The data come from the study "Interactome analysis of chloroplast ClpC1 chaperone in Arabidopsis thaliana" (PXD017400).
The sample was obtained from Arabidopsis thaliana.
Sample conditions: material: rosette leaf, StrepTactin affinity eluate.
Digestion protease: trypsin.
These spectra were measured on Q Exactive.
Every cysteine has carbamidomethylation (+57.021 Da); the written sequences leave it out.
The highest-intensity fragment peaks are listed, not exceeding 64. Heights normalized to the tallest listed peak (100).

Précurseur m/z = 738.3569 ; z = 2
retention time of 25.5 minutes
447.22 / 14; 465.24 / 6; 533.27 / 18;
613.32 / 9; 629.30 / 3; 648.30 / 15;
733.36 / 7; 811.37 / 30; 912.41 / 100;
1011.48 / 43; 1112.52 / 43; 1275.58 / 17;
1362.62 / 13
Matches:
  LSYTVTYDAEASR (0.99)
Mods: none; Cleavages seen: 8 of 12; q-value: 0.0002
Peak annotations: 465.24 = b4, 533.27 = y5, 629.30 = y11-H2O++, 648.30 = y6, 811.37 = y7, 912.41 = y8, 1011.48 = y9, 1112.52 = y10, 1275.58 = y11, 1362.62 = y12